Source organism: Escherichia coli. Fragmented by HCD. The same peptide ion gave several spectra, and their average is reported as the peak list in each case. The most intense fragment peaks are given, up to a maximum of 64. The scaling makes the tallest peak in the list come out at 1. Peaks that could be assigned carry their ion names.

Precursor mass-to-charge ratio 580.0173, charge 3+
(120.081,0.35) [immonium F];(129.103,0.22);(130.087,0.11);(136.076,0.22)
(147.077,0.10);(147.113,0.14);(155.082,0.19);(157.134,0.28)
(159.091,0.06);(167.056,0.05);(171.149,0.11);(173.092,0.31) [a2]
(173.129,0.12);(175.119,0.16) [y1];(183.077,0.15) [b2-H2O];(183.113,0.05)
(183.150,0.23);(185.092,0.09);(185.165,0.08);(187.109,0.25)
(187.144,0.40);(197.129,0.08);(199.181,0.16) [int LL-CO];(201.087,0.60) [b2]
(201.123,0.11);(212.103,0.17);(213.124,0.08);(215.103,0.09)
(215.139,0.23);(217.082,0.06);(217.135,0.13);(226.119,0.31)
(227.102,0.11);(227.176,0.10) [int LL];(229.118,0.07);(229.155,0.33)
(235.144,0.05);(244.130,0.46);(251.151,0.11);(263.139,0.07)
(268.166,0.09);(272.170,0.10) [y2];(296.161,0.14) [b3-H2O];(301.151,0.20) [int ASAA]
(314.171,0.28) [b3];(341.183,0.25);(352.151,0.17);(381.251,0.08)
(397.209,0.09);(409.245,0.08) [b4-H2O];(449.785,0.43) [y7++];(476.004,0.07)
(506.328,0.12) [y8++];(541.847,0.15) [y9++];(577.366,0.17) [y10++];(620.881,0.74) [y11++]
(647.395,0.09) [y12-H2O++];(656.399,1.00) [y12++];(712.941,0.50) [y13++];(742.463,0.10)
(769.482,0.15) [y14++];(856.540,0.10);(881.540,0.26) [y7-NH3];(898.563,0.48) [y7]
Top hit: EALLASAALPLLFRPR
Conf.: 99%
Modifications: none; Monoisotopic mass: 1737.0301 Da